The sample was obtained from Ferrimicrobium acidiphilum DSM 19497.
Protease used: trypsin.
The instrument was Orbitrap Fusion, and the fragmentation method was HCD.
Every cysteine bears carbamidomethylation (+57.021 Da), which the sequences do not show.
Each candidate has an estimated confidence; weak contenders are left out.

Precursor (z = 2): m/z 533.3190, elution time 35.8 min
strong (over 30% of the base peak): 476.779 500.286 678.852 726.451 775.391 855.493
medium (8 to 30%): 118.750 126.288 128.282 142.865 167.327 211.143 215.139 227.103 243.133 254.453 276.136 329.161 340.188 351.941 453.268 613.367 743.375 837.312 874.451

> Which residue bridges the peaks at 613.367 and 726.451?
The step is 113.084; leucine or isoleucine (L/I) has residue mass 113.084 and matches it.

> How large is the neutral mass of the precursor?
1064.623 Da, calculated as (m/z − 1.00728) × 2.

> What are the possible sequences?
LPELLPLDR, 99%

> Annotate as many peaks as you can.
y4 = 500.286, y5 = 613.367, y6 = 726.451, y7 = 855.493, y8++ = 476.779, b2 = 211.143, b3 = 340.188, b4 = 453.268, internal-EL-CO = 215.139, internal-PE = 227.103, internal-EL = 243.133

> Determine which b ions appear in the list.
b2, b3 and b4.

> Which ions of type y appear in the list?
y4, y5, y6, y7 and y8.

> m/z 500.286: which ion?
The signal at m/z 500.286 corresponds to y4, namely the last 4 residues (PLDR), charge 1+.